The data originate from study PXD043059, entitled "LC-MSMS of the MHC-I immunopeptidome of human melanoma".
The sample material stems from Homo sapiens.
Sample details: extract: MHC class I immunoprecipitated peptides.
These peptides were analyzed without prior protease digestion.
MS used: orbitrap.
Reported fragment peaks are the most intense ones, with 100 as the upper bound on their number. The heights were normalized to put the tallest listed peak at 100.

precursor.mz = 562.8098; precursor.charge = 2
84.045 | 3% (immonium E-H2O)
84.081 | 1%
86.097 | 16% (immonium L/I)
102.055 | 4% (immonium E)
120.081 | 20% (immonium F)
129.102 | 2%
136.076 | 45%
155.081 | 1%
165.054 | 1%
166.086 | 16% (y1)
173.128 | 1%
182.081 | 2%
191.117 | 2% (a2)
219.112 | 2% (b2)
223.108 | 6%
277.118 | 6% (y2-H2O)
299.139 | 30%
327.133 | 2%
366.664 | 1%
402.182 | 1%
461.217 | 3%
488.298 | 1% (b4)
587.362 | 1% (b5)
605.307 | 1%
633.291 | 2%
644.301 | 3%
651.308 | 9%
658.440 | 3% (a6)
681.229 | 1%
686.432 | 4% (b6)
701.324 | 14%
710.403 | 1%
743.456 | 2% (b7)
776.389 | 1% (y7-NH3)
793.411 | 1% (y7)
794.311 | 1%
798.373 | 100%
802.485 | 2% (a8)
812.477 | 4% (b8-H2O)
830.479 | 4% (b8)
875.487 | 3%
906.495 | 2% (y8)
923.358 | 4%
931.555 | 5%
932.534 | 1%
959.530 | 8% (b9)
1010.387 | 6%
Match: AFIRVVGSEF (99%)
Molecular formula: C53H81N13O14
Theoretical neutral mass: 1123.6026 Da
Precursor error: +2.2 ppm
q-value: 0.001
Order taken from the database: A1-F2